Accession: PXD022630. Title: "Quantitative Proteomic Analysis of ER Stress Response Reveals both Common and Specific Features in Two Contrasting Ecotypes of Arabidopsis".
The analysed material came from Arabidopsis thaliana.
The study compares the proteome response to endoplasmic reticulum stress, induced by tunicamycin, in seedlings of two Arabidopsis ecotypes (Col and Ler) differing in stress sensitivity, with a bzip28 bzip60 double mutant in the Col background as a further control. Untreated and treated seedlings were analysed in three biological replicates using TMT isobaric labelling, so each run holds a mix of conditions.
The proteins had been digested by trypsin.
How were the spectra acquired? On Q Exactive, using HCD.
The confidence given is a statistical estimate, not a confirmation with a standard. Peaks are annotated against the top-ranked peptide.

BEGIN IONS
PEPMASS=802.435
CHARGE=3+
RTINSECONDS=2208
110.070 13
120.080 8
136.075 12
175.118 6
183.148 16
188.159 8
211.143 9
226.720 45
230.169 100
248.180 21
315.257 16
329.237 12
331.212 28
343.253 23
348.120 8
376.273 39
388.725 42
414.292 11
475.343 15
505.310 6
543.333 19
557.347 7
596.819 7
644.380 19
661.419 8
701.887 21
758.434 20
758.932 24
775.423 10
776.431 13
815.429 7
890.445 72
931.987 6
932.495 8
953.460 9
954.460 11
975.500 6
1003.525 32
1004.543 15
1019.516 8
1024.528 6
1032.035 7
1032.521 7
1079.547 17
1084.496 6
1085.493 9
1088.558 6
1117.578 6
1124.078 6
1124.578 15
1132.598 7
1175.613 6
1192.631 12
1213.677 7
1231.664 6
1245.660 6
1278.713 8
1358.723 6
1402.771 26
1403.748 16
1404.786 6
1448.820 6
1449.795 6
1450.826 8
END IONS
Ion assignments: 183.148 [internal LP-CO], 211.143 [internal LP], 230.169 [intact tag], 315.257 [a1], 331.212 [y3^2+], 343.253 [b1], 348.120 [internal TMD], 376.273 [y1], 388.725 [y4^2+], 414.292 [b2], 505.310 [y2], 543.333 [b3], 596.819 [y8^2+], 644.380 [b4], 661.419 [y3], 701.887 [y10^2+], 758.434 [y11^2+], 758.932 [y11^2+ isotope], 775.423 [b5], 776.431 [y4], 890.445 [b6], 931.987 [y14^2+], 932.495 [y14^2+ isotope], 975.500 [y6-NH3], 1003.525 [b7], 1004.543 [b7 isotope], 1032.035 [y16^2+], 1032.521 [y16^2+ isotope], 1079.547 [y7], 1175.613 [y8-NH3], 1192.631 [y8], 1213.677 [b9], 1402.771 [y10]
Assignment: [+229.1629]-LAETMDLPIISTDDREK[+229.1629]
Chance of being right: 0.99
Close rivals: n/a
Mods: a TMT 6/10/11-plex tag on the N-terminus and a TMT 6/10/11-plex tag on K17
Monoisotopic mass: 2404.2925 Da
Matched intensity: 68%
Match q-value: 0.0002
Stretches of unproven order: P8-I9, S11-D13